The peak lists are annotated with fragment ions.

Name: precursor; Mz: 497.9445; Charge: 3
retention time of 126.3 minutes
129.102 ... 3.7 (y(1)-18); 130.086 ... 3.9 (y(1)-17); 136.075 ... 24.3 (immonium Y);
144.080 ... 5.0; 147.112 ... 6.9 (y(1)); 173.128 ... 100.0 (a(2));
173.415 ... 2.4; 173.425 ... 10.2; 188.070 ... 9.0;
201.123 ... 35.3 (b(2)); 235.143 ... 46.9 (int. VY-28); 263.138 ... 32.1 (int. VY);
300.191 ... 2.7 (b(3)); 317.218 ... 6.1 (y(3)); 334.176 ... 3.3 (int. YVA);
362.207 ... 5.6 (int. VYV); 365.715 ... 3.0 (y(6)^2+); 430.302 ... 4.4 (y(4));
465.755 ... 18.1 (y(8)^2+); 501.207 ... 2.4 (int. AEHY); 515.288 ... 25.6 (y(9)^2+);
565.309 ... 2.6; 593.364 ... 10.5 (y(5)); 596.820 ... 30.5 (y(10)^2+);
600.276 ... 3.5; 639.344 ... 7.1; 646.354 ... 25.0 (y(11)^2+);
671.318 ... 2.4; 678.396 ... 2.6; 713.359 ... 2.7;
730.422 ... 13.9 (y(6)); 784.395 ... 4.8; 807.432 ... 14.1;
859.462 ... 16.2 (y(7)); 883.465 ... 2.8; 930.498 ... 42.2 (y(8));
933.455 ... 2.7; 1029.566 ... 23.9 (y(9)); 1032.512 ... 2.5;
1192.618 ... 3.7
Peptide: SLVYVAEHYLGLK (prob. 99%)
Formula: C71H110N16O19; Error: -1.1 ppm; Cleavages seen: 10 of 12; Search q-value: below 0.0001; Measured neutral mass: 1490.812 Da

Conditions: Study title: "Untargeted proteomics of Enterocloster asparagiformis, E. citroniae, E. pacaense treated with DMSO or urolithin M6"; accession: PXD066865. Recorded for this sample: material: cell lysate; treatment: vehicle (DMSO); time: 4 h. The proteins underwent trypsin digestion. Instrument used: Orbitrap Fusion.